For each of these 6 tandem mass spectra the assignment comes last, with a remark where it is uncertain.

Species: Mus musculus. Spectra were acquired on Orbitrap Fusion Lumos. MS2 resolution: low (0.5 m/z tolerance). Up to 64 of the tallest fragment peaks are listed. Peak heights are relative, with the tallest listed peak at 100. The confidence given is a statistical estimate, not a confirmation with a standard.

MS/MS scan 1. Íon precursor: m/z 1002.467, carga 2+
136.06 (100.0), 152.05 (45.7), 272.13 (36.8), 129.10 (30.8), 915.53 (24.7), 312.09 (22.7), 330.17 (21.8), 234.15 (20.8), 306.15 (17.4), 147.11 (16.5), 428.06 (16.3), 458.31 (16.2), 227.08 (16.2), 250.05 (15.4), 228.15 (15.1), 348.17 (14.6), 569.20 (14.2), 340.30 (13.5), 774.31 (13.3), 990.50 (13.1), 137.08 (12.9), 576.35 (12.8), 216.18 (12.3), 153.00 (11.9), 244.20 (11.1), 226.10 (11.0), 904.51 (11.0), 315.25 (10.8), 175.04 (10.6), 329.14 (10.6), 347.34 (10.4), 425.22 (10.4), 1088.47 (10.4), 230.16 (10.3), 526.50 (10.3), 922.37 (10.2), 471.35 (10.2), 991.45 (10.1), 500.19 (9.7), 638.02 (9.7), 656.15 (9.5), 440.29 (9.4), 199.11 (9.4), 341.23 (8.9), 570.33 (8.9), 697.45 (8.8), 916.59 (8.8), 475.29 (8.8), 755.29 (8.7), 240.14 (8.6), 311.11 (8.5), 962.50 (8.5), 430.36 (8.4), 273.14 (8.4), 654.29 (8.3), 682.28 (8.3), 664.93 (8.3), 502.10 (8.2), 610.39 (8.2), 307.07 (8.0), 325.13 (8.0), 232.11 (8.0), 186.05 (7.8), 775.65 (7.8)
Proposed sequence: unknown

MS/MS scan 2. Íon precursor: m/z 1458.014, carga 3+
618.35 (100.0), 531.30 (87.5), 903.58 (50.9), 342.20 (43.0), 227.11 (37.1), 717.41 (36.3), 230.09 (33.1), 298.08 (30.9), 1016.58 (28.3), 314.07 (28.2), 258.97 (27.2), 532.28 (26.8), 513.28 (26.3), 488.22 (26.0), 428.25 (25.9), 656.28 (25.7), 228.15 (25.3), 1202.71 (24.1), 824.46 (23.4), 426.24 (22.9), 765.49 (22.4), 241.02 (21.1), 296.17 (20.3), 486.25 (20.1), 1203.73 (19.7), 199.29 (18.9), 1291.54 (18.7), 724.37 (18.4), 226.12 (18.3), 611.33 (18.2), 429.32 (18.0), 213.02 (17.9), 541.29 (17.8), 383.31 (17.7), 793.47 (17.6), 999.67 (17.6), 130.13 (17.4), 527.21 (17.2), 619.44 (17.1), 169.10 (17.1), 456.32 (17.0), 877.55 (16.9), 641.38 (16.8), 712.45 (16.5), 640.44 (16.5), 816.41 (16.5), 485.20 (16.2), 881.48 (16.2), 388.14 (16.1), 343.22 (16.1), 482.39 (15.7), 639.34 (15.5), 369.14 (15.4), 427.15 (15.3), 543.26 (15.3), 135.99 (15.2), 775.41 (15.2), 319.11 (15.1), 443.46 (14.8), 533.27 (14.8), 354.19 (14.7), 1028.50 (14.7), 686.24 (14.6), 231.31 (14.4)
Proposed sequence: none found

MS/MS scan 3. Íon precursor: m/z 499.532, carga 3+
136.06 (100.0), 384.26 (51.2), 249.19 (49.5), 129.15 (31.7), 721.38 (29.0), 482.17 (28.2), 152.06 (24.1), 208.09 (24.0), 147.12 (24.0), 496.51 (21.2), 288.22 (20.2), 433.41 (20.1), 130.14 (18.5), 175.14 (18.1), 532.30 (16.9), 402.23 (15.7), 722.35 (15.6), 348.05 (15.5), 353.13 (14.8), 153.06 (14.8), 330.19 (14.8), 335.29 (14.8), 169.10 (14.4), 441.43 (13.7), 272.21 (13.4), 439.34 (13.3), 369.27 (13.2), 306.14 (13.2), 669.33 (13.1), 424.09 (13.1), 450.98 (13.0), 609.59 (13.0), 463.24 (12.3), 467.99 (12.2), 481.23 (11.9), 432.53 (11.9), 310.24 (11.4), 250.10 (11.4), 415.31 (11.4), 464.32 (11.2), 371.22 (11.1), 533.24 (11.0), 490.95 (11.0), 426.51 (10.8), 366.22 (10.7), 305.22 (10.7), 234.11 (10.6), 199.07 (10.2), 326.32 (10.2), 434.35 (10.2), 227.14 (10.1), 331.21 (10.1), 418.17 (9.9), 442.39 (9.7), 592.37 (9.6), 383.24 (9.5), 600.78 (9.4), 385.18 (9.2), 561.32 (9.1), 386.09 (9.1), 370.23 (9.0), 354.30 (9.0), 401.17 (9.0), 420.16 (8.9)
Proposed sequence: T[Phospho]PEGS[Phospho]PVHGSGPSK
Conf.: very high
Monoisotopic mass: 1495.5746 Da; Bonds covered: 5 of 13; Stretches of unproven order: T1-P6, G9-P12
Ion assignments:
136.06 (100.0) <none>, 384.26 (51.2) <y8++>, 249.19 (49.5) <none>, 129.15 (31.7) <y1-H2O>, 721.38 (29.0) <none>, 482.17 (28.2) <none>, 152.06 (24.1) <none>, 208.09 (24.0) <none>, 147.12 (24.0) <y1>, 496.51 (21.2) <none>, 288.22 (20.2) <none>, 433.41 (20.1) <none>, 130.14 (18.5) <none>, 175.14 (18.1) <none>, 532.30 (16.9) <y6>, 402.23 (15.7) <none>, 722.35 (15.6) <none>, 348.05 (15.5) <none>, 353.13 (14.8) <none>, 153.06 (14.8) <none>, 330.19 (14.8) <none>, 335.29 (14.8) <y7++>, 169.10 (14.4) <none>, 441.43 (13.7) <none>, 272.21 (13.4) <none>, 439.34 (13.3) <none>, 369.27 (13.2) <none>, 306.14 (13.2) <none>, 669.33 (13.1) <y7>, 424.09 (13.1) <none>, 450.98 (13.0) <none>, 609.59 (13.0) <none>, 463.24 (12.3) <none>, 467.99 (12.2) <none>, 481.23 (11.9) <none>, 432.53 (11.9) <none>, 310.24 (11.4) <b3-H3PO4>, 250.10 (11.4) <none>, 415.31 (11.4) <none>, 464.32 (11.2) <none>, 371.22 (11.1) <none>, 533.24 (11.0) <none>, 490.95 (11.0) <none>, 426.51 (10.8) <none>, 366.22 (10.7) <none>, 305.22 (10.7) <none>, 234.11 (10.6) <y2>, 199.07 (10.2) <none>, 326.32 (10.2) <none>, 434.35 (10.2) <none>, 227.14 (10.1) <none>, 331.21 (10.1) <none>, 418.17 (9.9) <none>, 442.39 (9.7) <none>, 592.37 (9.6) <none>, 383.24 (9.5) <none>, 600.78 (9.4) <none>, 385.18 (9.2) <none>, 561.32 (9.1) <none>, 386.09 (9.1) <none>, 370.23 (9.0) <none>, 354.30 (9.0) <none>, 401.17 (9.0) <none>, 420.16 (8.9) <none>

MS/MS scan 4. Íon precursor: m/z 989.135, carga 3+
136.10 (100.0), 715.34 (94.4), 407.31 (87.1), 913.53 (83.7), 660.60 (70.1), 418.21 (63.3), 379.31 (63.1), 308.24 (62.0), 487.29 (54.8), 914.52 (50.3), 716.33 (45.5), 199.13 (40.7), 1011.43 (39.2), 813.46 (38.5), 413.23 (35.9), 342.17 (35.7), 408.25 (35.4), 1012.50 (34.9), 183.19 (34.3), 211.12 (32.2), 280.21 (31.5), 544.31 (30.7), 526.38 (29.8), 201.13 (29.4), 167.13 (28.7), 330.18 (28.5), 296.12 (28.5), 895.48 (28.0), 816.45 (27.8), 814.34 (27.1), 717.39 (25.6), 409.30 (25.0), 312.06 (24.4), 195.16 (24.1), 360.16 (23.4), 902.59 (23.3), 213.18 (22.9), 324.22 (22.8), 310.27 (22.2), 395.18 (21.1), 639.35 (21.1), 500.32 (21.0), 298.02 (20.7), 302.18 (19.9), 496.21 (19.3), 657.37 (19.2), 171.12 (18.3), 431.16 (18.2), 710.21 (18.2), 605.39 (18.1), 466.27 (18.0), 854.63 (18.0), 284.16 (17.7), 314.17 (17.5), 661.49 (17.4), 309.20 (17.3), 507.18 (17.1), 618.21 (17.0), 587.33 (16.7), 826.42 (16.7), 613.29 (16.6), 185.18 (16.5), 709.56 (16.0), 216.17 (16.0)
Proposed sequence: ETEALLQSIGIS[Phospho]PEPPLVPTPMS[Phospho]PSSK
Conf.: moderate
Other possibilities: ETEALLQS[Phospho]IGISPEPPLVPTPMS[Phospho]PSSK (very low); ETEALLQSIGIS[Phospho]PEPPLVPTPMSPSS[Phospho]K (very low)
These differ only in where the modification sits.
Ion assignments for the first candidate:
136.10 (100.0) <none>, 715.34 (94.4) <y7-H3PO4>, 407.31 (87.1) <y7++>, 913.53 (83.7) <y9-H3PO4 or y17-H3PO4++>, 660.60 (70.1) <none>, 418.21 (63.3) <y4>, 379.31 (63.1) <none>, 308.24 (62.0) <none>, 487.29 (54.8) <y5-H3PO4>, 914.52 (50.3) <none>, 716.33 (45.5) <none>, 199.13 (40.7) <none>, 1011.43 (39.2) <y9>, 813.46 (38.5) <y7>, 413.23 (35.9) <b4-H2O>, 342.17 (35.7) <b3-H2O>, 408.25 (35.4) <none>, 1012.50 (34.9) <none>, 183.19 (34.3) <none>, 211.12 (32.2) <none>, 280.21 (31.5) <none>, 544.31 (30.7) <b5>, 526.38 (29.8) <b5-H2O>, 201.13 (29.4) <none>, 167.13 (28.7) <none>, 330.18 (28.5) <none>, 296.12 (28.5) <none>, 895.48 (28.0) <none>, 816.45 (27.8) <y8-H3PO4>, 814.34 (27.1) <none>, 717.39 (25.6) <none>, 409.30 (25.0) <none>, 312.06 (24.4) <none>, 195.16 (24.1) <none>, 360.16 (23.4) <b3>, 902.59 (23.3) <none>, 213.18 (22.9) <b2-H2O>, 324.22 (22.8) <none>, 310.27 (22.2) <none>, 395.18 (21.1) <none>, 639.35 (21.1) <b6-H2O>, 500.32 (21.0) <none>, 298.02 (20.7) <none>, 302.18 (19.9) <none>, 496.21 (19.3) <none>, 657.37 (19.2) <b6>, 171.12 (18.3) <none>, 431.16 (18.2) <b4>, 710.21 (18.2) <none>, 605.39 (18.1) <none>, 466.27 (18.0) <none>, 854.63 (18.0) <none>, 284.16 (17.7) <none>, 314.17 (17.5) <none>, 661.49 (17.4) <none>, 309.20 (17.3) <none>, 507.18 (17.1) <none>, 618.21 (17.0) <y6-H3PO4>, 587.33 (16.7) <none>, 826.42 (16.7) <none>, 613.29 (16.6) <none>, 185.18 (16.5) <none>, 709.56 (16.0) <y13++>, 216.17 (16.0) <y2-H2O or b4++>

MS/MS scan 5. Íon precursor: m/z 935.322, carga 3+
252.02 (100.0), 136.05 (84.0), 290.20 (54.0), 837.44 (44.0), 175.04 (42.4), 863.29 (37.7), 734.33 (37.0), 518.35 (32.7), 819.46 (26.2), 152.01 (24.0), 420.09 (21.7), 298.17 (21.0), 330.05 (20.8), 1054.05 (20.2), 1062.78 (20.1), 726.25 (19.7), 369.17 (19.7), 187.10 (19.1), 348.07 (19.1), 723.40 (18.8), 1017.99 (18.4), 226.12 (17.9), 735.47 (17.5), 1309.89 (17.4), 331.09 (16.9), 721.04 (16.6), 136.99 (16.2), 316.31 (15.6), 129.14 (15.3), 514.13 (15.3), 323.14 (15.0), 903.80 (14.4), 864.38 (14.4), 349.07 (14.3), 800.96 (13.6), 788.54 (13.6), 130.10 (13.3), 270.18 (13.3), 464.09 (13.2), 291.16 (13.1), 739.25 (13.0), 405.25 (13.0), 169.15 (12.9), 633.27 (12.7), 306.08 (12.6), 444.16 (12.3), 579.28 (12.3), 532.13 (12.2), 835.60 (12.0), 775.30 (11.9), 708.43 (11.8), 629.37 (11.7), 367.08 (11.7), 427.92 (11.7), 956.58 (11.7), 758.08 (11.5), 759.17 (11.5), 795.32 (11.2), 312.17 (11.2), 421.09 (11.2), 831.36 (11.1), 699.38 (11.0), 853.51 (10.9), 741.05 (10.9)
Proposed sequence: none found

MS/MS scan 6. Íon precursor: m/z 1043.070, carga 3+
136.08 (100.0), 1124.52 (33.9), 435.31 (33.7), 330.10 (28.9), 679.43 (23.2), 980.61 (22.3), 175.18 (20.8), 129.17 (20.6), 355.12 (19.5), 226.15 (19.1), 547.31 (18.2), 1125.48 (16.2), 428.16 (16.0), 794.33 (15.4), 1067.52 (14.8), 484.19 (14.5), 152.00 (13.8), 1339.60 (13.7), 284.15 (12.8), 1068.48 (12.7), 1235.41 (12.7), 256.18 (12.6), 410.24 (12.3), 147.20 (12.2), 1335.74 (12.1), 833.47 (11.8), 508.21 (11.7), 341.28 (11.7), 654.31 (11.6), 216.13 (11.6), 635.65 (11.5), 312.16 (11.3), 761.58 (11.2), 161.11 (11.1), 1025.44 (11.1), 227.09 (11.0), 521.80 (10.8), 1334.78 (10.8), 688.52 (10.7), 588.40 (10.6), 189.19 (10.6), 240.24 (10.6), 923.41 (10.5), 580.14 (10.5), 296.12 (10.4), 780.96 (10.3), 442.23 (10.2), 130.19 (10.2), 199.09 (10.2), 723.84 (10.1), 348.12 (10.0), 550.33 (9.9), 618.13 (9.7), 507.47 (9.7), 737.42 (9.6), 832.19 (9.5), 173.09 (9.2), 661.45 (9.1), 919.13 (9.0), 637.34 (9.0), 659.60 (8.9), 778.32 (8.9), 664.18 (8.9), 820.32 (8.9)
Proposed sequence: TSIGS[Phospho]SSS[Phospho]EEYKQEDSQGSGEDEDFIR
Conf.: very low
Other possibilities: TSIGSSS[Phospho]S[Phospho]EEYKQEDSQGSGEDEDFIR (very low); TSIGSS[Phospho]SS[Phospho]EEYKQEDSQGSGEDEDFIR (very low); TSIGS[Phospho]SS[Phospho]SEEYKQEDSQGSGEDEDFIR (very low)
These differ only in where the modification sits.
Ion assignments for the first candidate:
136.08 (100.0) <Y immonium>, 1124.52 (33.9) <y10>, 435.31 (33.7) <y3>, 330.10 (28.9) <none>, 679.43 (23.2) <y5>, 980.61 (22.3) <y8 or y25+++>, 175.18 (20.8) <y1>, 129.17 (20.6) <none>, 355.12 (19.5) <none>, 226.15 (19.1) <none>, 547.31 (18.2) <none>, 1125.48 (16.2) <none>, 428.16 (16.0) <none>, 794.33 (15.4) <y6>, 1067.52 (14.8) <y9>, 484.19 (14.5) <none>, 152.00 (13.8) <none>, 1339.60 (13.7) <y12>, 284.15 (12.8) <none>, 1068.48 (12.7) <none>, 1235.41 (12.7) <none>, 256.18 (12.6) <none>, 410.24 (12.3) <none>, 147.20 (12.2) <none>, 1335.74 (12.1) <none>, 833.47 (11.8) <none>, 508.21 (11.7) <b5-H2O>, 341.28 (11.7) <b4-H2O>, 654.31 (11.6) <none>, 216.13 (11.6) <none>, 635.65 (11.5) <none>, 312.16 (11.3) <none>, 761.58 (11.2) <none>, 161.11 (11.1) <a2>, 1025.44 (11.1) <b19-H3PO4++>, 227.09 (11.0) <none>, 521.80 (10.8) <none>, 1334.78 (10.8) <none>, 688.52 (10.7) <none>, 588.40 (10.6) <none>, 189.19 (10.6) <b2>, 240.24 (10.6) <none>, 923.41 (10.5) <y7>, 580.14 (10.5) <none>, 296.12 (10.4) <none>, 780.96 (10.3) <none>, 442.23 (10.2) <none>, 130.19 (10.2) <none>, 199.09 (10.2) <none>, 723.84 (10.1) <b13-H3PO4++>, 348.12 (10.0) <none>, 550.33 (9.9) <y4>, 618.13 (9.7) <none>, 507.47 (9.7) <none>, 737.42 (9.6) <none>, 832.19 (9.5) <none>, 173.09 (9.2) <none>, 661.45 (9.1) <none>, 919.13 (9.0) <none>, 637.34 (9.0) <none>, 659.60 (8.9) <none>, 778.32 (8.9) <none>, 664.18 (8.9) <none>, 820.32 (8.9) <none>